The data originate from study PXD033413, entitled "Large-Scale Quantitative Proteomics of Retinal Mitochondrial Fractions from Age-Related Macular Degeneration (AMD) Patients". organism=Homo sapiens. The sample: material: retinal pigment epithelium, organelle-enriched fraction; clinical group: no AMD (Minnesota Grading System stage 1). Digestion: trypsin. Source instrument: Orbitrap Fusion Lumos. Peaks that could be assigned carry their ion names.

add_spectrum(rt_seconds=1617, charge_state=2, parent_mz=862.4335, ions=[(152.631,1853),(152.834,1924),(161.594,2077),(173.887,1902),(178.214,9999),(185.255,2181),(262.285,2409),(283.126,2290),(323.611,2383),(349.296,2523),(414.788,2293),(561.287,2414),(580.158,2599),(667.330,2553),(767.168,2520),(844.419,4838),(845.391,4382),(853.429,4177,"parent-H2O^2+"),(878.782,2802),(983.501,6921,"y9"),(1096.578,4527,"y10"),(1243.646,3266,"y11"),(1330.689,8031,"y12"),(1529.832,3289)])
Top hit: QQHSFIGSTNNHVVR (90%)
Modified residues: none
Elemental formula: C73H114N26O23
Monoisotopic mass: 1722.8550 Da
Cleavages seen: 4 of 14
Protein match: Plakophilin-4 (PKP4, Q99569)
Organism: Homo sapiens
Measured neutral mass: 1722.852 Da
Residues the ladder does not order: Q1-H3, G7-R15